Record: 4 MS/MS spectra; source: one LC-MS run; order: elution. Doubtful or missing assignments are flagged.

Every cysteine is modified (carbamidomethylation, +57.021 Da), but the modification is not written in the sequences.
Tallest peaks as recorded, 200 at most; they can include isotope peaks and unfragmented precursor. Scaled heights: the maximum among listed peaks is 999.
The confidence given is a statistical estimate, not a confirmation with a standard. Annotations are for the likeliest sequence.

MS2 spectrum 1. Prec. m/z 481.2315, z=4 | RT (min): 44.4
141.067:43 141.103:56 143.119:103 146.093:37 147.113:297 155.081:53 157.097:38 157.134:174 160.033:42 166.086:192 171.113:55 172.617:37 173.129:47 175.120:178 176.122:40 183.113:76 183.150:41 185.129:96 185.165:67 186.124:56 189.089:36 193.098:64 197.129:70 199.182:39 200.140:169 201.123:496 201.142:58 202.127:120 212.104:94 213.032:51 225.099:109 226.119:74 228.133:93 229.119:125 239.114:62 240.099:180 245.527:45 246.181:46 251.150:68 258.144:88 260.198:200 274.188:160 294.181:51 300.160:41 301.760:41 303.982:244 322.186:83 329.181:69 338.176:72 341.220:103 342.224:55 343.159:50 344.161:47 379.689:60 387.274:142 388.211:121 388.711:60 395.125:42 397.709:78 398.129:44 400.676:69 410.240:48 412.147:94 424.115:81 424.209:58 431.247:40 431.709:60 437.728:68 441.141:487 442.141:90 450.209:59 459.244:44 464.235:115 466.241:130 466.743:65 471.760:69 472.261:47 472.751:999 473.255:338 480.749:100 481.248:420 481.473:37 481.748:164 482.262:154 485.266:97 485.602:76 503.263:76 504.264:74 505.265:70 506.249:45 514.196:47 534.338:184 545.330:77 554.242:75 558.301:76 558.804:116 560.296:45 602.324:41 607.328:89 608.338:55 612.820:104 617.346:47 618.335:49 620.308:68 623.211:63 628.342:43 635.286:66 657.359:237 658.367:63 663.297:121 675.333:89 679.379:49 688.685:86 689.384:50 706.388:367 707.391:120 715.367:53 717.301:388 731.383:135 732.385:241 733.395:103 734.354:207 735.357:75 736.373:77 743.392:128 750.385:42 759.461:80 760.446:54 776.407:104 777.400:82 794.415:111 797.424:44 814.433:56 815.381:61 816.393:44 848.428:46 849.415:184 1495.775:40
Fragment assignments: no assignments
Possible identities: not identified

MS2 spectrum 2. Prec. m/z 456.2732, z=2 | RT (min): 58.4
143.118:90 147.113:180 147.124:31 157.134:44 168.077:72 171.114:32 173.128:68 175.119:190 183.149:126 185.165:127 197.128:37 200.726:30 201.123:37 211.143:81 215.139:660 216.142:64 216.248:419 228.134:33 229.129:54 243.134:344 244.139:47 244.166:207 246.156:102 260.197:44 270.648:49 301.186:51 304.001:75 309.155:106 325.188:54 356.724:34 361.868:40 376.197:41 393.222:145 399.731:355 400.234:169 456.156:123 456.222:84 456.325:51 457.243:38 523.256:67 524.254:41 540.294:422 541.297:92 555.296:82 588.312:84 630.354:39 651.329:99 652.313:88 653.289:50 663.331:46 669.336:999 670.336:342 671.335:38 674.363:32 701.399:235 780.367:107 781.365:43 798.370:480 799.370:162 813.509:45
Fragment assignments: no assignments
Possible identities: none found

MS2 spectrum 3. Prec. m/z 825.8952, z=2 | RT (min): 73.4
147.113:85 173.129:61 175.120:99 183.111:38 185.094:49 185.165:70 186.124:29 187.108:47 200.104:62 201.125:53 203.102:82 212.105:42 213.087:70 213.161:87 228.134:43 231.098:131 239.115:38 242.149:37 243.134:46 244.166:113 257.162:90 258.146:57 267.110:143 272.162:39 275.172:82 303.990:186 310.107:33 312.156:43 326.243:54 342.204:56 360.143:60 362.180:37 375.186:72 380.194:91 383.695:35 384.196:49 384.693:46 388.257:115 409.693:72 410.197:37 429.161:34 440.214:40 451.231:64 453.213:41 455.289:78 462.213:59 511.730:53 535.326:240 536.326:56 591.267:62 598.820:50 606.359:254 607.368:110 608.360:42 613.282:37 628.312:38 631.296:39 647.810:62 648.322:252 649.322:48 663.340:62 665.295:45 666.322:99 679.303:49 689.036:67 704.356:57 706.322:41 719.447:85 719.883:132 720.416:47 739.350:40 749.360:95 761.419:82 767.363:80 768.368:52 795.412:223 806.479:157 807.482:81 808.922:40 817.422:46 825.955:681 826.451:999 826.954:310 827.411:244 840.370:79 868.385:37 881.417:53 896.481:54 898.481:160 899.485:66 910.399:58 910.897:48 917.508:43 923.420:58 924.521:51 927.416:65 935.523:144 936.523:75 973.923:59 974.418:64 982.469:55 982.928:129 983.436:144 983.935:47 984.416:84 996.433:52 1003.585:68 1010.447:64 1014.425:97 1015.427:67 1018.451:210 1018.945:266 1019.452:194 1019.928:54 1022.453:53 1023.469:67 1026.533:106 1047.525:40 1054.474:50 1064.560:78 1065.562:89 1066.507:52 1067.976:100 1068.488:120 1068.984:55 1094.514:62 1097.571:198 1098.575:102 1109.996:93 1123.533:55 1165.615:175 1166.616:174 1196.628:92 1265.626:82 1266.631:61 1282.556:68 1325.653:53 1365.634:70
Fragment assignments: no assignments
Possible identities: no reliable match
Part of the spectrum fits: HEIASQTCSPDVSHEGTQAVTEESIAFLQK (4+), giving 147.113 y1; 267.110 b2; 275.172 y2; 380.194 b3; 388.257 y3; 451.231 b4; 535.326 y4; 606.359 y5; 666.322 b6; 719.447 y6; 767.363 b7; 806.479 y7; 935.523 y8; 1014.425 b9; 1064.560 y9; 1165.615 y10

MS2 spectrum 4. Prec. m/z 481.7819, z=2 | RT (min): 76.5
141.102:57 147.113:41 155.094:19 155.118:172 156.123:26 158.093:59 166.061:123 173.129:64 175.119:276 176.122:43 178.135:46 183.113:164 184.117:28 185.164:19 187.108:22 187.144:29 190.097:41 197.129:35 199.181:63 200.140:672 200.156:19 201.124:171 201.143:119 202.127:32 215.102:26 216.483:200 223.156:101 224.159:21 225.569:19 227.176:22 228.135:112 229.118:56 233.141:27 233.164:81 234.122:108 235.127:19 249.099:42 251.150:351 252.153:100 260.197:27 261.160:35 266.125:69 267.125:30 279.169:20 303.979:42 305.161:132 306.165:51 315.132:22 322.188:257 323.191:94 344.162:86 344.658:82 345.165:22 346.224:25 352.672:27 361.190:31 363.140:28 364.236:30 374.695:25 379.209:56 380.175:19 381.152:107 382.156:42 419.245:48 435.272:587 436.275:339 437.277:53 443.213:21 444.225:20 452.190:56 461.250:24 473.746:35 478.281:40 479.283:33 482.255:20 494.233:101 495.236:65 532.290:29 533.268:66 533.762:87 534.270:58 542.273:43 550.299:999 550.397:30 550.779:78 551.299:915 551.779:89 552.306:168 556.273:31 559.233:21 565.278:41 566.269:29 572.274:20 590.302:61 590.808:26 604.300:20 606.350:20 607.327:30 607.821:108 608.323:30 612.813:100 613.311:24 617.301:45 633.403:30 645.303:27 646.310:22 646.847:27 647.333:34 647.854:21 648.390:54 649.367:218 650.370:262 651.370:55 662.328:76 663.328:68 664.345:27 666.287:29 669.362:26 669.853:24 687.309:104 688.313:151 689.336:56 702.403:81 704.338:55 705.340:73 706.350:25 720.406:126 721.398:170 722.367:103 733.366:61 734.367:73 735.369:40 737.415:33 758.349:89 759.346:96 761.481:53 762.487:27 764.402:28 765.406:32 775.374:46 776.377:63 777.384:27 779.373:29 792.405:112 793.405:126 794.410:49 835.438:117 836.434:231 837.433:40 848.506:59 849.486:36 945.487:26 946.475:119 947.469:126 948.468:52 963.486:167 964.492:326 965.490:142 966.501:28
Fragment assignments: 175.119 y1; 322.188 y2; 201.124 a2; 305.161 y2-NH3; 323.191 y2 13C; 158.093 y1-NH3; 229.118 b2; 306.165 y2-NH3 13C; 176.122 y1 13C; 202.127 a2 13C; 606.350 y4
Possible identities:
* LDKQRFR (likely)
Further peaks fit a co-eluting peptide: NLLHQDAVDLFR (3+), giving 228.135 b2; 435.272 y3; 478.281 b4; 550.299 y4; 649.367 y5; 720.406 y6; 792.405 b7; 963.486 y8

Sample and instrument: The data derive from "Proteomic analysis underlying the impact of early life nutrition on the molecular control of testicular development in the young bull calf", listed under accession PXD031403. The sample analysed here came from Bos taurus. Holstein bull calves were fed a high or moderate plane of nutrition for the first 12 weeks of life. Testes parenchyma proteomes were compared to see how early life nutrition affects testicular development. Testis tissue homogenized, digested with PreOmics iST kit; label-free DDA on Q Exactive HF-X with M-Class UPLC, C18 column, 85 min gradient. Experimental condition: material: testes parenchyma. Proteolysis: trypsin. Spectra were acquired by HCD fragmentation.